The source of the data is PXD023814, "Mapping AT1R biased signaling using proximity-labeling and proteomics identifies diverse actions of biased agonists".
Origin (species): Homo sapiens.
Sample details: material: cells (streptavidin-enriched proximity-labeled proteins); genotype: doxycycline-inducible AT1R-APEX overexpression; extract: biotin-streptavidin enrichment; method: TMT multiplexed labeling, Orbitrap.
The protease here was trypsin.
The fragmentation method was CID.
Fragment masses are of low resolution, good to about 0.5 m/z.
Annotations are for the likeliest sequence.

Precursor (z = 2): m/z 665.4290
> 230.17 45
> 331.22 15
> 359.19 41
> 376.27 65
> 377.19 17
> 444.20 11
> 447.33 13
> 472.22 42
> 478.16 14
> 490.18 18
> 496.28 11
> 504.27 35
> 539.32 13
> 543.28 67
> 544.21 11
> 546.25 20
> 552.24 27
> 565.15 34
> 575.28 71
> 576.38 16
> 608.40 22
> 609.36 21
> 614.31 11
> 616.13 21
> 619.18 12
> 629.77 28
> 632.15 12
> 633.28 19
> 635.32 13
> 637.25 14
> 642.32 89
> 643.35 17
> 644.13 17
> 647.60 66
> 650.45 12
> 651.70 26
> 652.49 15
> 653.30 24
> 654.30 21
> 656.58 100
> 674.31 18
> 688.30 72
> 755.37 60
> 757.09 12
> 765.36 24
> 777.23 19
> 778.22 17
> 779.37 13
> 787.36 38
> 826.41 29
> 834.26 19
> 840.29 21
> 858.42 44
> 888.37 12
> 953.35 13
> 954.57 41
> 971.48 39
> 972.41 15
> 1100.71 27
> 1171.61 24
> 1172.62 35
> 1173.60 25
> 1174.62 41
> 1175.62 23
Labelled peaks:
656.58	precursor-H2O^2+
642.32	b4
688.30	y4
575.28	y3
543.28	b3
376.27	y1
755.37	b5
858.42	y6
472.22	b2
954.57	b7
359.19	b1
971.48	y7
787.36	y5
504.27	y2
826.41	b6
377.19	y1 M+1
643.35	b4 M+1
576.38	y3 M+1
972.41	y7 M+1
331.22	a1
544.21	b3 M+1
614.31	a4
444.20	a2
Possible sequences:
* [TMT6plex]-ELAVLAQK[TMT6plex]	0.99
PTMs: a TMT 6/10/11-plex tag on the N-terminus and a TMT 6/10/11-plex tag on K8
Monoisotopic mass: 1328.8433 Da
Precursor error: +0.1 ppm
Intensity explained: 52%
Bond coverage: 7 of 7
Taxon: Homo sapiens
Observed mass: 1328.843 Da